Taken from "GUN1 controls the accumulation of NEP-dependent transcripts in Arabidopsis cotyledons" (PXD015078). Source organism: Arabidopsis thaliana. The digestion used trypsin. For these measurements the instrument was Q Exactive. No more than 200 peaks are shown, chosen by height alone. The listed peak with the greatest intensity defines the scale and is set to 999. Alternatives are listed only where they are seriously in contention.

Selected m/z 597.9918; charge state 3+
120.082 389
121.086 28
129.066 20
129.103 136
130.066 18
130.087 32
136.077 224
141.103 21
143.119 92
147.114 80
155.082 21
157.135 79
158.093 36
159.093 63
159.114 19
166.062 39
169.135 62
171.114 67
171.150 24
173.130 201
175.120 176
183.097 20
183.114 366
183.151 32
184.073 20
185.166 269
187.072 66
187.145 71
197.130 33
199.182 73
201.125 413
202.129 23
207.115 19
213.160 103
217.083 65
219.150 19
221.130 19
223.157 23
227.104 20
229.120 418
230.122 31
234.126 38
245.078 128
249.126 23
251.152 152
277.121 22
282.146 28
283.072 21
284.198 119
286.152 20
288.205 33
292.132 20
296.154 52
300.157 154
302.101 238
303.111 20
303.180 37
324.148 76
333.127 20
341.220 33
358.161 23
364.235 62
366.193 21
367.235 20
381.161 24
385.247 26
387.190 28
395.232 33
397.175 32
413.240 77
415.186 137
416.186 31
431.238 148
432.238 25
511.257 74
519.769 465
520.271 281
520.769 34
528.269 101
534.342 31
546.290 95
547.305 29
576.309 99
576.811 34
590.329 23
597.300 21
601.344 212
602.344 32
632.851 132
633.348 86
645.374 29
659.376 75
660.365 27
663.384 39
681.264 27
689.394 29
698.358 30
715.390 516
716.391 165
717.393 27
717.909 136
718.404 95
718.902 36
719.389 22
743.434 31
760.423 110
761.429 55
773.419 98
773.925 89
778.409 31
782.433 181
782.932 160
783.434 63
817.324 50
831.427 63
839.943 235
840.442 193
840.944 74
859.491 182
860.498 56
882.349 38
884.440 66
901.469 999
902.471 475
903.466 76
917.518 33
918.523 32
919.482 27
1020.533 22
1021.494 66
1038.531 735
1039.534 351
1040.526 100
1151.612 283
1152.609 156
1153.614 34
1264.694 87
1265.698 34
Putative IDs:
- LDEGLLLHWNGIQQR - high
Mods: none
Calculated mass: 1790.9428 Da
Error: +6.0 ppm
Explained intensity: 71%
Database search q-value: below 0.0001
Residues whose order the peaks leave open: G11-I12
Assignments: 175.120 [y1], 303.180 [y2], 431.238 [y3], 601.344 [y5], 715.390 [y6], 901.469 [y7], 1038.531 [y8], 519.769 [y8++], 1151.612 [y9], 576.309 [y9++], 1264.694 [y10], 632.851 [y10++], 689.394 [y11++], 717.909 [y12++], 782.433 [y13++], 839.943 [y14++], 229.120 [b2], 358.161 [b3], 415.186 [b4], 528.269 [b5], 158.093 [y1-NH3], 286.152 [y2-NH3], 698.358 [y6-NH3], 884.440 [y7-NH3], 1021.494 [y8-NH3], 511.257 [y8-NH3++], 773.419 [y13-H2O++], 831.427 [y14-NH3++], 397.175 [b4-H2O], 201.125 [a2], 387.190 [a4], 143.119 [GL-CO internal], 171.114 [GL internal], 187.072 [EG internal], 217.083 [DE-CO internal], 223.157 [LH-CO internal], 245.078 [DE internal], 251.152 [LH internal], 282.146 [EGL-H2O internal], 284.198 [GLL internal], 296.154 [HW-CO internal], 300.157 [EGL internal], 302.101 [DEG internal], 324.148 [HW internal], 364.235 [LLH internal], 413.240 [EGLL internal], 159.093 [immonium W], 202.129 [a2 M+1], 230.122 [b2 M+1], 416.186 [b4 M+1], 432.238 [y3 M+1], 520.271 [y8++ M+1], 520.769 [y8++ M+2], 576.811 [y9++ M+1], 602.344 [y5 M+1], 633.348 [y10++ M+1], 716.391 [y6 M+1], 717.393 [y6 M+2], 718.404 [y12++ M+1], 718.902 [y12++ M+2], 773.925 [y13-H2O++ M+1], 782.932 [y13++ M+1], 783.434 [y13++ M+2], 840.442 [y14++ M+1], 840.944 [y14++ M+2], 902.471 [y7 M+1], 1039.534 [y8 M+1], 1152.609 [y9 M+1], 1153.614 [y9 M+2], 1265.698 [y10 M+1]